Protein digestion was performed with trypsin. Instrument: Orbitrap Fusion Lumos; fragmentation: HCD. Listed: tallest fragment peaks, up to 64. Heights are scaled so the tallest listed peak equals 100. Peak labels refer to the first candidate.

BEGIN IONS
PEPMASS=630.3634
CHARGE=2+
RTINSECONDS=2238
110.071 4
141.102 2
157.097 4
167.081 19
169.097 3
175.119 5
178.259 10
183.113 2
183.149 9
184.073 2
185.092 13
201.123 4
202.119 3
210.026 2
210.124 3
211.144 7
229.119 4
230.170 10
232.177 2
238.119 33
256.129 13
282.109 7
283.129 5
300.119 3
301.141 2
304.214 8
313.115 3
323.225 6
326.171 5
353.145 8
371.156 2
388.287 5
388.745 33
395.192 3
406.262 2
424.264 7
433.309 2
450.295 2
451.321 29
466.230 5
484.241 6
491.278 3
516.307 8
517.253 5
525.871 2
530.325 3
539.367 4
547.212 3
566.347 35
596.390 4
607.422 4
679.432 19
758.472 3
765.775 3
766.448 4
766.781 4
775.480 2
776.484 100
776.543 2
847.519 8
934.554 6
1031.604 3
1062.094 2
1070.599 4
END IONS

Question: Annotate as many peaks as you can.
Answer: 776.484 [y4] | 566.347 [y2] | 388.745 [y4++] | 238.119 [int(PSA-H2O)] | 451.321 [y1] | 679.432 [y3] | 167.081 [int(PS-H2O)] | 185.092 [int(PS)] | 256.129 [int(PSA)] | 183.149 [int(PL-CO)] | 516.307 [y7++] | 847.519 [y5] | 424.264 [y5++] | 282.109 [int(DPS-H2O)] | 211.144 [int(PL)] | 934.554 [y6] | 484.241 [b5] | 466.230 [b5-H2O] | 326.171 [b3] | 229.119 [b2] | 201.123 [a2] | 157.097 [int(PS-CO)] | 758.472 [y4-H2O] | 395.192 [b4-H2O] | 1031.604 [y7] | 169.097 [int(AP)] | 300.119 [int(DPS)] | 433.309 [y1-H2O] | 141.102 [int(AP-CO)] | 371.156 [int(DPSA)]

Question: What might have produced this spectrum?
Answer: IDPSAPLDK(tmtpro)
Assignment confidence: very high

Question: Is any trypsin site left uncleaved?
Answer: Zero.

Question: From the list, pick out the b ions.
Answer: b2, b3 and b5.

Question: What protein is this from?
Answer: Alcohol dehydrogenase class-3 (Adh5, P28474), residues 160 to 168.

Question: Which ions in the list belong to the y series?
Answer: y1, y2, y3, y4, y5, y6 and y7.